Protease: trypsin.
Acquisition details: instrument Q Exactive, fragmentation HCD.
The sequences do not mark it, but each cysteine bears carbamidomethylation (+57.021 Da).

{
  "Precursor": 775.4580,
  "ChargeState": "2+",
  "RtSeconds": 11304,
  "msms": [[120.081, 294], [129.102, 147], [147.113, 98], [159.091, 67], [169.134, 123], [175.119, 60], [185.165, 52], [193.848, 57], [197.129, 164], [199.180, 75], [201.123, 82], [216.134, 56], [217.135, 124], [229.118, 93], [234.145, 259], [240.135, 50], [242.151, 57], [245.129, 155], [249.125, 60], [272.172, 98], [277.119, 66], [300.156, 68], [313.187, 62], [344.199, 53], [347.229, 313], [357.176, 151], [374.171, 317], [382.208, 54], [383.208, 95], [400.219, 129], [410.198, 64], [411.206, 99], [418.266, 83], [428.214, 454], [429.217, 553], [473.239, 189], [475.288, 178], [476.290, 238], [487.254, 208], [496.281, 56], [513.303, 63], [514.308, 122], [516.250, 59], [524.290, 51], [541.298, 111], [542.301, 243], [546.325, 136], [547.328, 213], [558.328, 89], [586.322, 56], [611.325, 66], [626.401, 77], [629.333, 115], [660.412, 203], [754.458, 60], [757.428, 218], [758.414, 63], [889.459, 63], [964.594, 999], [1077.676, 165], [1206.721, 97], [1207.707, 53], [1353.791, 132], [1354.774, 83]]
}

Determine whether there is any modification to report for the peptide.
No, none to report.

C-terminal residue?
That is arginine (R).

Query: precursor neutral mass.
Neutral mass: 1548.901 Da; formula: (m/z − 1.00728) × 2.

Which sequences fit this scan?
VPFELPLQAGLIPR
Match probability: 0.99

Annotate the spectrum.
120.081,immonium F
169.134,a2
175.119,y1
197.129,b2
242.151,int. AGL
272.172,y2
313.187,int. LQA
344.199,b3
374.171,int. PFE
473.239,b4
487.254,int. PFEL
558.328,a5
586.322,b5
626.401,y6
754.458,y7
964.594,y9
1077.676,y10
1206.721,y11
1353.791,y12